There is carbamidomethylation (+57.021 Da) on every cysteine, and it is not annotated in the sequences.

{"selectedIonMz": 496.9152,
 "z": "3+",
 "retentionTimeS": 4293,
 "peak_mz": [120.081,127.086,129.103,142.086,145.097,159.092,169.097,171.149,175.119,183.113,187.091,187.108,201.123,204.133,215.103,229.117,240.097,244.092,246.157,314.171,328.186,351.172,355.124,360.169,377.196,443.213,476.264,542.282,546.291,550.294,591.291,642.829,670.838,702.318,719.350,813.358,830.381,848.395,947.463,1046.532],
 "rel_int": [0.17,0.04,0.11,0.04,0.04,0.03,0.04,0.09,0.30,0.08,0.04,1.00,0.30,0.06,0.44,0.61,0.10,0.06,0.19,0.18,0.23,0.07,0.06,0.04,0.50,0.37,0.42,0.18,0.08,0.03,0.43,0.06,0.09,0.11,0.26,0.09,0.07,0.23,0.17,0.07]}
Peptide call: DVVEVVEQDVMAR
Conf.: 0.99
Could also be: n/a
Modified residues: none
Cleavages seen: 11 of 12
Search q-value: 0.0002
Neutral mass: 1487.724 Da
Assignments: 175.119 (y1); 187.108 (a2); 201.123 (internal VE-CO); 215.103 (b2); 229.117 (internal VE); 244.092 (internal QD); 246.157 (y2); 314.171 (b3); 328.186 (internal VVE); 351.172 (y6-H2O²⁺); 377.196 (y3); 443.213 (b4); 476.264 (y4); 542.282 (b5); 591.291 (y5); 702.318 (y6-NH3); 719.350 (y6); 830.381 (y7-H2O); 848.395 (y7); 947.463 (y8); 1046.532 (y9)

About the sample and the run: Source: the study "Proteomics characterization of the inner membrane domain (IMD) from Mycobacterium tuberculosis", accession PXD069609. Biological source: Mycobacterium tuberculosis TBR27. Experimental condition: material: inner membrane domain fraction; medium: Middlebrook 7H9 with OADC. Proteins were proteolysed with trypsin. The measurements were made on Q Exactive.